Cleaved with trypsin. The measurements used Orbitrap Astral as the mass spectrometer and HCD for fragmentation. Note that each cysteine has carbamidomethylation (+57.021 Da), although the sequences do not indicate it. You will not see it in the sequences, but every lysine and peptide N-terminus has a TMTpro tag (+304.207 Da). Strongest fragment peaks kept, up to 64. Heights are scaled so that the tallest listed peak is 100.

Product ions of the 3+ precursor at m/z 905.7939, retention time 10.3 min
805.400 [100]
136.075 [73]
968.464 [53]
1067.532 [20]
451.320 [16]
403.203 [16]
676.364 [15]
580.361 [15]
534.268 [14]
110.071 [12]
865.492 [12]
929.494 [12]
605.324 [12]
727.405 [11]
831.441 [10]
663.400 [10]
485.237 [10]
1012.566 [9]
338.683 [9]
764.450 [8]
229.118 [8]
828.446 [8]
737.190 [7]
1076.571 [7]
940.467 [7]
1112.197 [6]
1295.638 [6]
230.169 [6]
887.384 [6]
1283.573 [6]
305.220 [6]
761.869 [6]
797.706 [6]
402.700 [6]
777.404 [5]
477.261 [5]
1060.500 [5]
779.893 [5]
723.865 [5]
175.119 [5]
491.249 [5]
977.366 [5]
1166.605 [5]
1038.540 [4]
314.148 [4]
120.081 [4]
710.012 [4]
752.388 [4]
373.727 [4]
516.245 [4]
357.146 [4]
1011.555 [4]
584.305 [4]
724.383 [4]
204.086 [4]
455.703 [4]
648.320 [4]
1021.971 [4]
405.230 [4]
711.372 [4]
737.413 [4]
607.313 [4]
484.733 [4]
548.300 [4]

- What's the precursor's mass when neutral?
  In daltons, 2714.360, from (m/z − 1.00728) × 3.

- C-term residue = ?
  Lysine, symbol K.

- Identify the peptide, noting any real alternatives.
  GDAGAEYVVESTGVFTTM(ox)EK (confidence 0.99)

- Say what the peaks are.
  120.081 -> immonium F; 136.075 -> immonium Y; 229.118 -> int VE; 451.320 -> y1; 477.261 -> b2; 491.249 -> int EYVV; 548.300 -> b3; 580.361 -> y2; 605.324 -> b4; 663.400 -> y3-CH4SO; 676.364 -> b5; 727.405 -> y3; 764.450 -> y4-CH4SO; 777.404 -> a6; 805.400 -> b6; 828.446 -> y4; 865.492 -> y5-CH4SO; 929.494 -> y5; 940.467 -> a7; 968.464 -> b7; 1012.566 -> y6-CH4SO; 1067.532 -> b8; 1076.571 -> y6; 1166.605 -> b9; 1295.638 -> b10

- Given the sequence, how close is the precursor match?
  Since the calculated m/z is 905.7941, the error works out to -0.3 ppm.

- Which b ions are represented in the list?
  b2, b3, b4, b5, b6, b7, b8, b9 and b10.

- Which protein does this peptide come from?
  Glyceraldehyde-3-phosphate dehydrogenase (GAPDH, P04406), residues 88 to 107.